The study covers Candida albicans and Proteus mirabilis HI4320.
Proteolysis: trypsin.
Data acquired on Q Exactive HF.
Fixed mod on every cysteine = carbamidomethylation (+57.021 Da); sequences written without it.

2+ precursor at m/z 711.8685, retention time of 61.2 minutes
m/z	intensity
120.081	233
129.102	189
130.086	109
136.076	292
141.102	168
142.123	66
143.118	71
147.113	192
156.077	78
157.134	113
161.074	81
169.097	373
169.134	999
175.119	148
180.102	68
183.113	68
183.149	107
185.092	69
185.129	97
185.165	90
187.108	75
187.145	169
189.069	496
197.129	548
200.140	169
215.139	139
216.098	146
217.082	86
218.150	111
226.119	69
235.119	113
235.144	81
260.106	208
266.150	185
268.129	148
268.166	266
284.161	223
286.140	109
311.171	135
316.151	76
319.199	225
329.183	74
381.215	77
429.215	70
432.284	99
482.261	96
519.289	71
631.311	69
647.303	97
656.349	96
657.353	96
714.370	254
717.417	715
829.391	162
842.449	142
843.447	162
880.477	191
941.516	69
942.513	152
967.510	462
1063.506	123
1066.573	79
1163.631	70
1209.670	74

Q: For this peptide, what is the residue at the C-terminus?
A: K = lysine.

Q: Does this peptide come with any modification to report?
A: No modification to report.

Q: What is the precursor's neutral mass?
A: 1421.722 Da, i.e. (m/z − 1.00728) × 2.

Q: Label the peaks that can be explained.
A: 717.417 = y7, 189.069 = b2, 967.510 = y9, 136.076 = Y immonium, 268.166 = internal APV, 319.199 = y3, 284.161 = internal PVS, 260.106 = b3, 147.113 = y1, 880.477 = y8, 129.102 = y1-H2O, 266.150 = internal PVS-H2O, 200.140 = y2-H2O, 268.129 = internal PST-H2O, 218.150 = y2, 286.140 = internal PST, 130.086 = y1-NH3, 432.284 = y4, 161.074 = a2, 1066.573 = y10, 1163.631 = y11, 631.311 = internal PVSYPS, 226.119 = internal GAP

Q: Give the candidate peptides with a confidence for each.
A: MGAPVSYPSTITAK - 0.99

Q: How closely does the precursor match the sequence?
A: Theory gives m/z 711.8685; the error is then 0.0 ppm.

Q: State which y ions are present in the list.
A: y1, y2, y3, y4, y7, y8, y9, y10 and y11.

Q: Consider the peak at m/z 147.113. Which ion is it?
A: The m/z 147.113 peak is y1, meaning the last residue (K), charge 1+.

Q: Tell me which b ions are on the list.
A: b2 and b3.